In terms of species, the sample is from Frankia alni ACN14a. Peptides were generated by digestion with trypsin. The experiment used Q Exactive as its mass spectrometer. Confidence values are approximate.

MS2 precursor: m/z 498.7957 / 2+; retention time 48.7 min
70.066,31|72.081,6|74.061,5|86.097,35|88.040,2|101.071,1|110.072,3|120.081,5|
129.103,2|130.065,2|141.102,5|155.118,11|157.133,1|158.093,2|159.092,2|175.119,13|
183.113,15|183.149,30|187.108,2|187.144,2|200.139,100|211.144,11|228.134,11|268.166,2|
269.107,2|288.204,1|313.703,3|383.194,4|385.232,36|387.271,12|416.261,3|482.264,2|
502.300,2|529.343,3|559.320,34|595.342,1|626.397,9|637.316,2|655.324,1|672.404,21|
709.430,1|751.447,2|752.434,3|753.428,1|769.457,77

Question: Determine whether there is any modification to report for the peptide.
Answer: No reportable modification.

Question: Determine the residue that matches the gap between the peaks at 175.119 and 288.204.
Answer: gap=113.085; residue=leucine or isoleucine (L/I); residue mass=113.084

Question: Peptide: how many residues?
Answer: The peptide is 9 residues long.

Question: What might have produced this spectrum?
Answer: NIPLGDVLR
Confidence: confident

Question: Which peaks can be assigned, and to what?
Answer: 70.066 = imm(P) | 72.081 = imm(V) | 86.097 = imm(L/I) | 88.040 = imm(D) | 158.093 = y1-NH3 | 175.119 = y1 | 183.149 = int(IP-CO) | 200.139 = a2 | 211.144 = int(IP) | 228.134 = b2 | 268.166 = int(PLG) | 288.204 = y2 | 383.194 = int(PLGD) | 385.232 = y7²⁺ | 387.271 = y3 | 482.264 = int(PLGDV) | 502.300 = y4 | 559.320 = y5 | 595.342 = int(PLGDVL) | 672.404 = y6 | 751.447 = y7-H2O | 752.434 = y7-NH3 | 769.457 = y7
Likely co-fragmented peptide: MHTLTALTPLLQR, 3+, precursor 498.95. Ions: 269.107 = b2 | 416.261 = y3 | 529.343 = y4 | 626.397 = y5 | 655.324 = b6